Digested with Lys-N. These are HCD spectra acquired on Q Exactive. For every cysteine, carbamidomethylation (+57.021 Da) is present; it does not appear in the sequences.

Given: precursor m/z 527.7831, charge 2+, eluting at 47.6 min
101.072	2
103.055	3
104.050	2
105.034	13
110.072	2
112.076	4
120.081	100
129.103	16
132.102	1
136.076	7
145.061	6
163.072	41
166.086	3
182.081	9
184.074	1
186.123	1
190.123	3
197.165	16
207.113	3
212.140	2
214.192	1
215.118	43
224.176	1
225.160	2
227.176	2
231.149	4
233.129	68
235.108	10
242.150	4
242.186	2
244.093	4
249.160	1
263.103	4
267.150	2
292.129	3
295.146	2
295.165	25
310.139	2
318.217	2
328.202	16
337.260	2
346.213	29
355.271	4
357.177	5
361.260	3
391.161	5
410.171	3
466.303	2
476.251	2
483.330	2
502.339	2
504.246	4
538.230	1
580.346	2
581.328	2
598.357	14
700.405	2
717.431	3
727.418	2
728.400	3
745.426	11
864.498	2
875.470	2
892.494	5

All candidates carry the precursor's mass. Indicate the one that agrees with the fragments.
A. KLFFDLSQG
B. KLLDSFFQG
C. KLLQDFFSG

C, KLLQDFFSG. b and y ions matched: 1 for A, 2 for B and 8 for C.

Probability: 0.99
Annotation: Imm-F = 120.081, y2 = 163.072, b5 = 598.357, b6 = 745.426, y2-H2O = 145.061, internal-LQD = 357.177, internal-QDF = 391.161, b7 = 892.494, internal-LQDF = 504.246, b3 = 355.271, b6-NH3 = 728.400, y3-H2O = 292.129, a6 = 717.431, internal-DFF = 410.171, a7 = 864.498, b3-H2O = 337.260, b4 = 483.330, b5-NH3 = 581.328, b7-NH3 = 875.470, b6-H2O = 727.418, Imm-Q = 101.072, b2 = 242.186, b5-H2O = 580.346, b4-NH3 = 466.303, b2-NH3 = 225.160, y3 = 310.139, a2 = 214.192, internal-QDFF = 538.230, b2-H2O = 224.176